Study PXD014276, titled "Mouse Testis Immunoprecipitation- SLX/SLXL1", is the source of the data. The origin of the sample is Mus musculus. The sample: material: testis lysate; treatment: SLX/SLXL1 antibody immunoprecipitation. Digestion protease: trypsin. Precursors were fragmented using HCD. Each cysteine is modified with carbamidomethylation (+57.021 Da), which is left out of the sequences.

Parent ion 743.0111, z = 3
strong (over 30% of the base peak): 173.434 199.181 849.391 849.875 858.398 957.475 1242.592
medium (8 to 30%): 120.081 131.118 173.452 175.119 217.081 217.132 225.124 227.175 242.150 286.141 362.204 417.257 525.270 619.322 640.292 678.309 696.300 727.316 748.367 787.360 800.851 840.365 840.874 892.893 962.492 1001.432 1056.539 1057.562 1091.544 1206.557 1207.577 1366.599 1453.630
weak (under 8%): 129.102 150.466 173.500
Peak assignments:
imm. F: 120.08
y1: 175.12
a2: 199.18
SE internal: 217.08
b2: 227.18
y3: 417.26
y5: 619.32
y12^2: 727.32
y6: 748.37
y13^2: 800.85
y14-H2O^2: 840.37
y14-NH3^2: 840.87
y7: 849.39
y15^2: 892.89
y8: 962.49
y9: 1091.54
y10: 1206.56
y11: 1366.60
y12: 1453.63
ID: LLSESPFSCDELTESDNKR, 0.99
Formula: C92H147N25O37S
Theoretical neutral mass: 2226.0110 Da
Error: +0.2 ppm
Bond coverage: 13 of 18
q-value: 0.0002
Organism: Mus musculus
Measured neutral mass: 2226.011 Da
Order not shown by the fragments: S3-E4, S5-P6, S15-D16, N17-K18
Looks chimeric with: LQGEVVAFDYQSK (2+, m/z 742.38): b2 242.15, y3 362.20, y4 525.27, y5 640.29, y6 787.36, y7 858.40, y8 957.48, y9 1056.54